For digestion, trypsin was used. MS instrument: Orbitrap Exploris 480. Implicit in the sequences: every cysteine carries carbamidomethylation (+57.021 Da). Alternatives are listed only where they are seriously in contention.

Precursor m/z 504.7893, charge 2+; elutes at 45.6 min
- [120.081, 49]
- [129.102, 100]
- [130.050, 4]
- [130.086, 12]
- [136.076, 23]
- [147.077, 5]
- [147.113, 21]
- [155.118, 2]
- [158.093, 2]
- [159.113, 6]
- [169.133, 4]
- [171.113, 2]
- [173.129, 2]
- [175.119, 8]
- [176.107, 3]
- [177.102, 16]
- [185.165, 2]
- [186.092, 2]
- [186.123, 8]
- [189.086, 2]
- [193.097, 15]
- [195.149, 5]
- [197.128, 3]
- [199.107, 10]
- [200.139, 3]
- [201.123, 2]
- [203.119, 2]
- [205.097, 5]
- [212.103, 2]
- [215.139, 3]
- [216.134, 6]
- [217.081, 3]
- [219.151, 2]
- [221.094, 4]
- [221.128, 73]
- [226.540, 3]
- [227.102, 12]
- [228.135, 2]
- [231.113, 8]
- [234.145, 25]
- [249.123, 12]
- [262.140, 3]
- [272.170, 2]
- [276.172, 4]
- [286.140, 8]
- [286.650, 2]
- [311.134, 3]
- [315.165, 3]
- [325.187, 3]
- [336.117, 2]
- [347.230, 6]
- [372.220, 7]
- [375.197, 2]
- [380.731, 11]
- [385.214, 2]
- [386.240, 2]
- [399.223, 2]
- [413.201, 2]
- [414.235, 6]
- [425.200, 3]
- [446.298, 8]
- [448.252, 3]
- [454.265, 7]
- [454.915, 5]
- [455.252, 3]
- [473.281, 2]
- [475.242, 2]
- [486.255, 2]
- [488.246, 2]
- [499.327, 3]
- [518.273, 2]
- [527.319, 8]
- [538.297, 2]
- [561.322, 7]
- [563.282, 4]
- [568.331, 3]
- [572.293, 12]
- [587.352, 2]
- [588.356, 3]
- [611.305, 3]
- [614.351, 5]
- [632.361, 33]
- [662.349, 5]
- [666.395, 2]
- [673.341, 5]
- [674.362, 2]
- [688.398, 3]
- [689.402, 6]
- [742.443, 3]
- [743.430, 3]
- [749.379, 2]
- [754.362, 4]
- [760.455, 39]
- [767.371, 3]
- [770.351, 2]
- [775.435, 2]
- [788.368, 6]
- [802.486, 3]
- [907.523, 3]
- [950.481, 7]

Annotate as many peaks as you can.
147.11	y1
234.15	y2
347.23	y3
446.30	y4
561.32	y5
632.36	y6
760.46	y7
380.73	y7++
907.52	y8
454.27	y8++
249.12	b2
448.25	b4
563.28	b5
662.35	b6
775.44	b7
129.10	y1-H2O
130.09	y1-NH3
216.13	y2-H2O
215.14	y4-NH3++
614.35	y6-H2O
742.44	y7-H2O
743.43	y7-NH3
372.22	y7-NH3++
231.11	b2-H2O
221.13	a2
173.13	LS-CO internal
200.14	KA internal
201.12	LS internal
276.17	FK internal
286.14	ADV internal
315.17	KAD internal
399.22	ADVL internal
414.24	KADV internal
120.08	immonium F

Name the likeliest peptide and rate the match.
TFKADVLSK 99%

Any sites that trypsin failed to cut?
1; cleavage was missed after K3.

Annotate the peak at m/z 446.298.
What appears at m/z 446.298 is y4, namely the last 4 residues (VLSK), charge 1+.

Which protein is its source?
CRISPR system Cms protein Csm5 (Ferpe_1550, H9UDM4), residues 231 to 239.